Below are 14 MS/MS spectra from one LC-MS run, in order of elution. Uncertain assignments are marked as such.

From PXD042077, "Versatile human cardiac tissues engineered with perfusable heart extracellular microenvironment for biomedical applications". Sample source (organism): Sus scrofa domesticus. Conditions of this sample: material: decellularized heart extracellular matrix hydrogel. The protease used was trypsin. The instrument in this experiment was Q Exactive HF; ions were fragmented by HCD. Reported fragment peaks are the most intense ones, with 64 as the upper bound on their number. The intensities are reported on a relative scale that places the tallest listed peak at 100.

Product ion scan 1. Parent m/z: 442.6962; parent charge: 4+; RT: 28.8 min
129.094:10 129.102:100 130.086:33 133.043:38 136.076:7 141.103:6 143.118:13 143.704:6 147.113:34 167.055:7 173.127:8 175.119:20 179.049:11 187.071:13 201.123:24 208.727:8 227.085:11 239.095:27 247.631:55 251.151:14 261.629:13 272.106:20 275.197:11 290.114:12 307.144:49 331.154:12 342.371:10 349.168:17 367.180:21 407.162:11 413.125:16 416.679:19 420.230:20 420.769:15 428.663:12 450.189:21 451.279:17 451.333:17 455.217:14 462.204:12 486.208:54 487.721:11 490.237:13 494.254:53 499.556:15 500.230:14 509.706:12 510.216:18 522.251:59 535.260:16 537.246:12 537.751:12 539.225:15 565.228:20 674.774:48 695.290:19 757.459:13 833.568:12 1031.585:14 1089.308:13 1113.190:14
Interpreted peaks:
y1: 147.113
y2: 307.144
y3: 420.230
y4: 535.260
y5: 695.290
y6 2+: 416.679
y8 2+: 509.706
y12 3+: 499.556
b2: 272.106
b4: 522.251
b4 2+: 261.629
b9 2+: 537.246
b11 2+: 674.774
b11 3+: 450.189
y1-H2O: 129.102
y1-NH3: 130.086
y2-NH3: 290.114
y9-H2O 2+: 565.228
b3-H2O: 367.180
a4: 494.254
internal-HC(cam)D: 413.125
immonium C(cam): 133.043
b9 2+ 13C: 537.751
Possible peptides: {"C(pyrocam)KLHVEGEHC(cam)DIC(cam)K": "medium"}

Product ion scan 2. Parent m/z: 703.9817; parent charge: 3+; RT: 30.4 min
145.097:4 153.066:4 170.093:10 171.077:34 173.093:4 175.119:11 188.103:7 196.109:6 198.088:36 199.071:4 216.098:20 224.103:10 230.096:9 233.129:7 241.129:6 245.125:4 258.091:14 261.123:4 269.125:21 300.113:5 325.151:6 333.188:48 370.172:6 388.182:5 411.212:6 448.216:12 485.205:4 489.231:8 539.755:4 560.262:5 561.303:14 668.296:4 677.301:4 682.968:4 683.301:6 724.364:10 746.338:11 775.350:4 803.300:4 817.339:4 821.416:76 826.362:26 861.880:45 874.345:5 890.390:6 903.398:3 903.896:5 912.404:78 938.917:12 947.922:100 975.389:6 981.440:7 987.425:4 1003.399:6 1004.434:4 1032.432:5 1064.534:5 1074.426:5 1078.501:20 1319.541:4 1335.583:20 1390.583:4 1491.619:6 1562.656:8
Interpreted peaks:
y1: 175.119
y3: 333.188
y4: 448.216
y5: 561.303
y6: 724.364
y7: 821.416
y7 2+: 411.212
y8: 981.440
y9: 1078.501
y9 2+: 539.755
y11: 1335.583
y11 2+: 668.296
y13 2+: 826.362
y14 2+: 861.880
y15 2+: 912.404
y16 2+: 947.922
b2: 216.098
b4: 388.182
b7: 775.350
b9: 1032.432
y2-NH3: 245.125
y15-H2O 2+: 903.398
y15-NH3 2+: 903.896
y16-H2O 2+: 938.917
b2-H2O: 198.088
b3-H2O: 269.125
b4-H2O: 370.172
a2: 188.103
internal-TA-CO: 145.097
internal-TA: 173.093
internal-PC(cam)-CO: 230.096
internal-PY-CO: 233.129
internal-PC(cam): 258.091
internal-PY: 261.123
Possible peptides: {"(cam)-GTATAC(cam)RPC(cam)PC(cam)PYIDASR": "medium"}

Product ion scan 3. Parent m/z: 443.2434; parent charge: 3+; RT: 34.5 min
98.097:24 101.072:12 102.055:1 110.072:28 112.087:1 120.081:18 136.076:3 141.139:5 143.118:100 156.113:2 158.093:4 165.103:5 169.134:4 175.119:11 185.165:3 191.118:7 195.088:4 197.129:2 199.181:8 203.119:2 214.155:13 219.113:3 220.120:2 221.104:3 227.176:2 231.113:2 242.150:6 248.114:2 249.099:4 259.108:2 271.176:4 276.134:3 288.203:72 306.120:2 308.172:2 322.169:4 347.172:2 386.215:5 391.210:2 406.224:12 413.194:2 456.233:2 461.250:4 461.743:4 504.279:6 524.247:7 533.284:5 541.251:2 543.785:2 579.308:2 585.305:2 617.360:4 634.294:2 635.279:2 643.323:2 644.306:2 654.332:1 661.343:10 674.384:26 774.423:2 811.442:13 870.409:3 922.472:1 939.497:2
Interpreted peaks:
y1: 175.119
y2: 288.203
y4: 504.279
y5: 617.360
y6: 674.384
y7: 811.442
y7 2+: 406.224
y8: 939.497
y9 2+: 543.785
y10 2+: 579.308
b2: 242.150
b5: 654.332
y1-NH3: 158.093
y2-NH3: 271.176
y8-NH3: 922.472
y8-H2O 2+: 461.250
y8-NH3 2+: 461.743
b6-H2O 2+: 347.172
a1: 143.118
a2: 214.155
internal-AF-CO: 191.118
internal-HG: 195.088
internal-AF: 219.113
internal-FQ: 276.134
internal-HGI: 308.172
internal-FQH: 413.194
immonium Q: 101.072
immonium H: 110.072
immonium R-NH3: 112.087
immonium F: 120.081
Possible peptides: {"(cam)-IAFQHGITDLR": "fairly high"}

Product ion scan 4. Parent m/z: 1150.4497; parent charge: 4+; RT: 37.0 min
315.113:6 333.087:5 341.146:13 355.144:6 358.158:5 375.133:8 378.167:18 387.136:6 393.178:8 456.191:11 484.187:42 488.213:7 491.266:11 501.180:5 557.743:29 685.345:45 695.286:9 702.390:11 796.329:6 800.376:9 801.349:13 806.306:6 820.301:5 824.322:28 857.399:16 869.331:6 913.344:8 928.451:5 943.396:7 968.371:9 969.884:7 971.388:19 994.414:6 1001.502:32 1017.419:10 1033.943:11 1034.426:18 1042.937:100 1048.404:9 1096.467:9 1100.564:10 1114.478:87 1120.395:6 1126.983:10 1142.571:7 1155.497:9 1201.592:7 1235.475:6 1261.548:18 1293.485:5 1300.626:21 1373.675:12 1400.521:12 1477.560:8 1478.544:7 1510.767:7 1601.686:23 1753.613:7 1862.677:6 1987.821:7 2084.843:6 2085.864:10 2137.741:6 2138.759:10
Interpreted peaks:
y4: 491.266
y6: 685.345
y7: 800.376
y8: 857.399
y9: 1017.419
y10: 1114.478
y10 2+: 557.743
y11: 1261.548
y14: 1601.686
y14 2+: 801.349
y17: 1987.821
y17 2+: 994.414
y18: 2084.843
y18 2+: 1042.937
y20 2+: 1126.983
y21 2+: 1155.497
b3: 378.167
y18-H2O 2+: 1033.943
y18-NH3 2+: 1034.426
b7-H2O: 820.301
b32-H2O 2+: 1862.677
internal-C(cam)GP: 315.113
internal-C(cam)DG: 333.087
internal-EPN: 341.146
internal-PPC(cam): 355.144
internal-VC(cam)D: 375.133
internal-PC(cam)E: 387.136
internal-PPC(cam)E: 484.187
internal-PNEF: 488.213
internal-C(cam)EPN: 501.180
internal-PPC(cam)EPN: 695.286
y18 13C: 2085.864
Possible peptides: {"DYVC(cam)DGQEDC(cam)RDGSDELDC(cam)GPAPPC(cam)EPNEFPC(cam)GN(deam)GHC(cam)ALK": "fairly high"}

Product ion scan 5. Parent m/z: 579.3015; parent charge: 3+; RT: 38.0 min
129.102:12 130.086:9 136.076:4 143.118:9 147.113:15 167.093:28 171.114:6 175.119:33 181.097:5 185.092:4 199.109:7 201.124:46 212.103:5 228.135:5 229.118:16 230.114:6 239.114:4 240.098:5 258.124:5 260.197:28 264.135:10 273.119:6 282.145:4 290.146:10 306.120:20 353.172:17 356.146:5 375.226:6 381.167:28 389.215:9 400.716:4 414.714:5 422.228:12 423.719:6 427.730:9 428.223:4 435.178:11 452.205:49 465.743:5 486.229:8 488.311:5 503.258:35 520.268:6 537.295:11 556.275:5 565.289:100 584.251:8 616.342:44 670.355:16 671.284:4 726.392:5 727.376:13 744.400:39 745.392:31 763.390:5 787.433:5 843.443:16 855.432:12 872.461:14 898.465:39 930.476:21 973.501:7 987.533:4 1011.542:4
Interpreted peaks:
y1: 175.119
y2: 290.146
y3: 389.215
y4: 503.258
y5: 616.342
y6: 744.400
y7: 872.461
y8: 973.501
b2: 381.167
b3: 452.205
b4: 565.289
b6: 763.390
y2-NH3: 273.119
y4-NH3: 486.229
y6-H2O: 726.392
y6-NH3: 727.376
y7-NH3: 855.432
y7-H2O 2+: 427.730
y7-NH3 2+: 428.223
b7-H2O 2+: 423.719
a1: 167.093
a2: 353.172
a4: 537.295
internal-PT-CO: 171.114
internal-PT-H2O: 181.097
internal-PT: 199.109
internal-TQ-H2O: 212.103
internal-LN: 228.135
internal-TQ: 230.114
internal-WA: 258.124
internal-PTTQQ: 556.275
Possible peptides: {"(cam)-HWAIPTTQQLNVDR": "low", "H(cam)WAIPTTQQLNVDR": "very low"}
These differ only in where the modification sits.

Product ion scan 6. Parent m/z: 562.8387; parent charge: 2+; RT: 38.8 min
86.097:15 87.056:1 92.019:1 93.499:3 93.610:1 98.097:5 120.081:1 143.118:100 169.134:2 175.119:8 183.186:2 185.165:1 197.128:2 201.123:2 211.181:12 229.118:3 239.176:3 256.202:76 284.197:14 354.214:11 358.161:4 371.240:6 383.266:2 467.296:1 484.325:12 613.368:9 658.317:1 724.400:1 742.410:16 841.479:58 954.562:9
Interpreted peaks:
y1: 175.119
y3: 371.240
y4: 484.325
y5: 613.368
y6: 742.410
y7: 841.479
y8: 954.562
b2: 284.197
b3: 383.266
y3-NH3: 354.214
y4-NH3: 467.296
y6-H2O: 724.400
a1: 143.118
a2: 256.202
internal-PV-CO: 169.134
internal-PV: 197.128
internal-VE-CO: 201.123
internal-VE: 229.118
internal-VEE: 358.161
immonium L/I: 86.097
Possible peptides: {"(cam)-LIVEELPVR": "fairly high"}

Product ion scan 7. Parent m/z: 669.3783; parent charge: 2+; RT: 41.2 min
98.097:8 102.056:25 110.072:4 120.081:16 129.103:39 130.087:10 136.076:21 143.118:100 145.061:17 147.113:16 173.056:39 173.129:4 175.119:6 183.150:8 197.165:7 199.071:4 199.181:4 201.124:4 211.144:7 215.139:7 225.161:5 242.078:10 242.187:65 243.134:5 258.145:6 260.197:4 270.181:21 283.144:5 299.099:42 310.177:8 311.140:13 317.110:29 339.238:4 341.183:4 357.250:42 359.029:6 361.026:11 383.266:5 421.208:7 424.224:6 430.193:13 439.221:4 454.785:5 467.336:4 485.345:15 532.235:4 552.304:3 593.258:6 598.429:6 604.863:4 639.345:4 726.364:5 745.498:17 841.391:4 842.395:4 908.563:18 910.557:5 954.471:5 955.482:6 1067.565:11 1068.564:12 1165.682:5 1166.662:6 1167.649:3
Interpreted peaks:
y1: 147.113
y2: 260.197
y3: 357.250
y4: 485.345
y5: 598.429
y6: 745.498
y7: 908.563
y7 2+: 454.785
b1: 173.056
b3: 317.110
b4: 430.193
b5: 593.258
y1-H2O: 129.103
y1-NH3: 130.087
y2-H2O: 242.187
y3-H2O: 339.238
y4-H2O: 467.336
b2-H2O: 242.078
b3-H2O: 299.099
a1: 145.061
internal-PL-CO: 183.150
internal-PL: 211.144
internal-SGL: 258.145
internal-YF-CO: 283.144
internal-YF: 311.140
internal-SGLY: 421.208
internal-LYF: 424.224
immonium E: 102.056
immonium F: 120.081
immonium Y: 136.076
Possible peptides: {"(carb)-ESGLYFIKPLK": "fairly high"}

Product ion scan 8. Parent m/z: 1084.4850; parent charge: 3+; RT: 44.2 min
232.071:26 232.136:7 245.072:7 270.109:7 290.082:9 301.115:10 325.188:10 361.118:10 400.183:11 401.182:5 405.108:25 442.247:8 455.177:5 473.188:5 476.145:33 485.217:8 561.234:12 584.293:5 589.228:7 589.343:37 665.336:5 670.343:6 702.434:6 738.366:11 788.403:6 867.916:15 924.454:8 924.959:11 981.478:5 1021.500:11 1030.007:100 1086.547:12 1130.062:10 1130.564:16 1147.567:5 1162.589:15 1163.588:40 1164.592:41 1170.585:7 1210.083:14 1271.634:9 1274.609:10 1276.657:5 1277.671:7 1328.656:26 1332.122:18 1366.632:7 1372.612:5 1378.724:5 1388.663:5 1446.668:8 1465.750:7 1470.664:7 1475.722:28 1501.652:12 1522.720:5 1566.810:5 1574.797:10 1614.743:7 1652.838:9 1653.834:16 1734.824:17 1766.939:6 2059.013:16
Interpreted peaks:
y5: 589.343
y6: 702.434
y9: 1170.585
y10: 1271.634
y11: 1328.656
y12: 1475.722
y12 2+: 738.366
y13: 1574.797
y14: 1734.824
y14 2+: 867.916
y15 2+: 924.454
y16 2+: 981.478
y17: 2059.013
y17 2+: 1030.007
y18 2+: 1086.547
y19 2+: 1130.062
y20 2+: 1210.083
y21 2+: 1274.609
y22 2+: 1332.122
y23 2+: 1388.663
b3: 361.118
b4: 476.145
b5: 589.228
y17-NH3 2+: 1021.500
a5: 561.234
internal-C(cam)E: 290.082
internal-LPN: 325.188
internal-C(cam)ED: 405.108
internal-EDID: 473.188
internal-PNIC(cam): 485.217
y15 2+ 13C: 924.959
y19 2+ 13C: 1130.564
Possible peptides: {"AC(cam)EDIDEC(cam)SLPNIC(cam)VFGTC(cam)H(cam)NLPGLFR": "medium"}

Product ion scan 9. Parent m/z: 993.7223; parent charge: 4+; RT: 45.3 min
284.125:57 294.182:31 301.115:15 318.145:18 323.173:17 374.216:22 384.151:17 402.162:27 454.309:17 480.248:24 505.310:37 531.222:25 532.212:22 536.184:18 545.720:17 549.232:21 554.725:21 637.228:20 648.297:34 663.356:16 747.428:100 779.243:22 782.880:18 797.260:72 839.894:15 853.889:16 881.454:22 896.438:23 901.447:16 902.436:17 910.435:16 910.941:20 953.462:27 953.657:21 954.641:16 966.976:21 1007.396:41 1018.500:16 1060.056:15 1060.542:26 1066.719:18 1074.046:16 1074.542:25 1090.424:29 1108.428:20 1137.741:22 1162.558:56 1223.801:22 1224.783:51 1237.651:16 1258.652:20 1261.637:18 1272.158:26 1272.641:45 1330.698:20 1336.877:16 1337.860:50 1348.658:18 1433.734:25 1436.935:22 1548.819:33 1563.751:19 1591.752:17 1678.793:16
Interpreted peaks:
y4: 505.310
y7: 881.454
y8: 1018.500
y10: 1162.558
y11: 1261.637
y12: 1348.658
y15: 1591.752
y16 2+: 853.889
y17 2+: 910.435
y18 2+: 966.976
y20 2+: 1074.046
y24 2+: 1272.158
b4: 536.184
b5: 637.228
b6: 797.260
b8: 1007.396
b9: 1108.428
b6-H2O: 779.243
b9-H2O: 1090.424
internal-PAD: 284.125
y17 2+ 13C: 910.941
y20 2+ 13C: 1074.542
Possible peptides: {"C(cam)PDYTC(cam)PITFSSPADITILLDGS(fo)ASVGSHNFDTTKR": "very low"}

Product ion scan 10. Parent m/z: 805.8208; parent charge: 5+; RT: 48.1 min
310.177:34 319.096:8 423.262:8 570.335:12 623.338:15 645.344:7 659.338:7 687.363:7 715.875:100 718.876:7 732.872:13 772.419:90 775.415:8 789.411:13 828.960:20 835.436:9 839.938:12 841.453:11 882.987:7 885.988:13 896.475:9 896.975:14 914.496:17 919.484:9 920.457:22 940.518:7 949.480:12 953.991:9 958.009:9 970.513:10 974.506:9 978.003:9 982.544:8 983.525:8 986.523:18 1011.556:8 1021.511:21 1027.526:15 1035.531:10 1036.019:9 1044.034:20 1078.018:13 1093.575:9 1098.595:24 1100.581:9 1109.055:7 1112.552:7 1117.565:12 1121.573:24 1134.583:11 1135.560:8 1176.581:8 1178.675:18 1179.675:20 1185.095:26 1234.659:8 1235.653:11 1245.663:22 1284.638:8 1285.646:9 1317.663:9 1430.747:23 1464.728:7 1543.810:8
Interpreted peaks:
y17 2+: 1021.511
y19 2+: 1134.583
y20 2+: 1185.095
y25 2+: 1464.728
b5: 570.335
b12 2+: 687.363
b13: 1430.747
b13 2+: 715.875
b14: 1543.810
b14 2+: 772.419
b15 2+: 828.960
b21 2+: 1135.560
y20-NH3 2+: 1176.581
b17-NH3 2+: 919.484
b18-H2O 2+: 983.525
Possible peptides: {"DINKVADDLLFEGLLTPEGTQIQQE(cam)LNARWGSLQR": "very low", "DINKVADDLLFEGLLTPE(cam)GTQIQQELNARWGSLQR": "very low"}
These differ only in where the modification sits.

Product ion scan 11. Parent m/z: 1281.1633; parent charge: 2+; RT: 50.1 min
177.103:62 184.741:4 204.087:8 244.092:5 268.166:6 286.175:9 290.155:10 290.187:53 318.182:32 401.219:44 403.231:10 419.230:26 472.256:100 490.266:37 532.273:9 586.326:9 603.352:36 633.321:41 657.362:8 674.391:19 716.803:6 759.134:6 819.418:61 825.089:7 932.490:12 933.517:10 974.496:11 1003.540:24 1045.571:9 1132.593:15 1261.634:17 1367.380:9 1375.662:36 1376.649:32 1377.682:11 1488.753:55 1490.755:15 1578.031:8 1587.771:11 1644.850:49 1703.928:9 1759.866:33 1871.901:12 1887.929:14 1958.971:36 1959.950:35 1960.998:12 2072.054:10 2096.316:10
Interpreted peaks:
y3: 403.231
y4: 532.273
y5: 633.321
y7: 819.418
y9: 1003.540
y10: 1132.593
y11: 1261.634
y12: 1375.662
y13: 1488.753
y15: 1644.850
y16: 1759.866
y17: 1887.929
y18: 1958.971
y19: 2072.054
b2: 318.182
b3: 419.230
b4: 490.266
b5: 603.352
b6: 674.391
b9: 974.496
b3-H2O: 401.219
b4-H2O: 472.256
a1: 177.103
a2: 290.187
internal-QD: 244.092
internal-LTA-H2O: 268.166
internal-LTA: 286.175
Possible peptides: {"(cam)-FLTALAQDGVINEEAISVTELDR": "medium"}

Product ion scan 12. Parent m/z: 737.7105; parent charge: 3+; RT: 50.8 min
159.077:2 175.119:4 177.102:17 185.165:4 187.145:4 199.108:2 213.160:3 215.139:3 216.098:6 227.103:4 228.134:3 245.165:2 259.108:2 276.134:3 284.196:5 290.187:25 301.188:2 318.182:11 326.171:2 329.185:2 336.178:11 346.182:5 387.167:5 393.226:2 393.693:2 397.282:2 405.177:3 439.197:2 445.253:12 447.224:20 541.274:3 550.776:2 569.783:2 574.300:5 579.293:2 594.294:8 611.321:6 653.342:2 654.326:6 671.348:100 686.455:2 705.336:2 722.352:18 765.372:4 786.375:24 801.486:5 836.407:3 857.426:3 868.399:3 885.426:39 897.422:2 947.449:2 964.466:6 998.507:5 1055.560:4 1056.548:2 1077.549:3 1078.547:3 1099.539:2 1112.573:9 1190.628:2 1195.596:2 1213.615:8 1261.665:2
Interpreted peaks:
y1: 175.119
y3: 346.182
y4: 445.253
y5: 574.300
y6: 671.348
y6 2+: 336.178
y7: 786.375
y7 2+: 393.693
y10: 1055.560
y11: 1112.573
y12: 1213.615
b2: 318.182
b3: 447.224
b4: 594.294
b5: 722.352
b6: 885.426
b7: 998.507
b8: 1099.539
y6-H2O: 653.342
y6-NH3: 654.326
b6-NH3: 868.399
a1: 177.102
a2: 290.187
a6: 857.426
internal-TG: 159.077
internal-LV-CO: 185.165
internal-LT-CO: 187.145
internal-PE-CO: 199.108
internal-LV: 213.160
internal-LT: 215.139
internal-TGG: 216.098
internal-PE: 227.103
internal-GGL: 228.134
internal-FQ: 276.134
internal-PEV: 326.171
internal-LTGG: 329.185
internal-EFQ-H2O: 387.167
internal-EFQ: 405.177
internal-FQY: 439.197
Possible peptides: {"(cam)-FLEFQYLTGGLVDPEVNGR": "medium"}

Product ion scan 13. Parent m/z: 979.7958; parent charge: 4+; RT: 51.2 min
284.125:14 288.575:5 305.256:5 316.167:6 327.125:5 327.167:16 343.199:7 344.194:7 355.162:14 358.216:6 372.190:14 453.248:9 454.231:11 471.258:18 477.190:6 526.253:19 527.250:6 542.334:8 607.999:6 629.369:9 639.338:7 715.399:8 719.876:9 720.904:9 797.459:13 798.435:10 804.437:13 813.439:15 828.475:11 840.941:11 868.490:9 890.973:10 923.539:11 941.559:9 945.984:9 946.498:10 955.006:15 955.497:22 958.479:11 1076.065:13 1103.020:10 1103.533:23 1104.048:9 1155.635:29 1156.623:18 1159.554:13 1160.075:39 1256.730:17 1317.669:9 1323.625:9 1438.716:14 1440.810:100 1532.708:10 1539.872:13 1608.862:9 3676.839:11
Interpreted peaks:
y7: 715.399
y12: 1256.730
y14: 1440.810
y14 2+: 720.904
y15: 1539.872
b4: 372.190
b5: 471.258
b8: 828.475
b9: 941.559
b15 2+: 813.439
b18 2+: 955.006
b20 2+: 1076.065
b4-NH3: 355.162
b5-H2O: 453.248
b5-NH3: 454.231
b9-H2O: 923.539
b15-NH3: 1608.862
b15-H2O 2+: 804.437
b18-H2O 2+: 945.984
b18-NH3 2+: 946.498
a4: 344.194
internal-ADP: 284.125
internal-PAF: 316.167
internal-SGVV: 343.199
internal-PFI: 358.216
internal-PGELE: 526.253
internal-PAFIL: 542.334
internal-PGELEL: 639.338
Possible peptides: {"QSGVVPFILQAK(cam)NADPGELELIVPSPAFILAAESLPK": "very low", "QSGVVPFILQAKNAD(cam)PGELELIVPSPAFILAAESLPK": "very low"}
These differ only in where the modification sits.

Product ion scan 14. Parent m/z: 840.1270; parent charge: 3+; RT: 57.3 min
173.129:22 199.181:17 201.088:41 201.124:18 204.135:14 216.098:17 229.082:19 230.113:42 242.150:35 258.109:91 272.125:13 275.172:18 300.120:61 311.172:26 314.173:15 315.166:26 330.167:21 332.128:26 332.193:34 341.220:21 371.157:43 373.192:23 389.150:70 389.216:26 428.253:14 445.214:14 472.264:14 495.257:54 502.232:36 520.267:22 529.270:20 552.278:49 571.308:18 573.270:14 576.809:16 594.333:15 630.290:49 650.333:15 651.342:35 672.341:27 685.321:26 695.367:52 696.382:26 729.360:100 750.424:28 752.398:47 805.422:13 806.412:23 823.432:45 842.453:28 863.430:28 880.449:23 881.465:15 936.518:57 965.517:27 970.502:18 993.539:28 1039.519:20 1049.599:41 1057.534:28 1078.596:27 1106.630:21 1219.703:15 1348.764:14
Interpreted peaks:
y3: 332.193
y4: 495.257
y6: 695.367
y7: 823.432
y8: 936.518
y9: 1049.599
y11: 1219.703
b2: 258.109
b3: 389.150
b4: 502.232
b5: 630.290
b6: 729.360
b7: 842.453
b8: 970.502
b9: 1057.534
y2-NH3: 201.124
y3-NH3: 315.166
y7-H2O: 805.422
y7-NH3: 806.412
b9-H2O: 1039.519
a2: 230.113
internal-EA: 201.088
internal-QS: 216.098
internal-LQ: 242.150
internal-LEA: 314.173
internal-SLE: 330.167
internal-LQV: 341.220
internal-MLQ: 373.192
internal-VLQS: 428.253
Possible peptides: {"(cam)-AEMLQVLQSLEAVLIQTVYNAK": "medium"}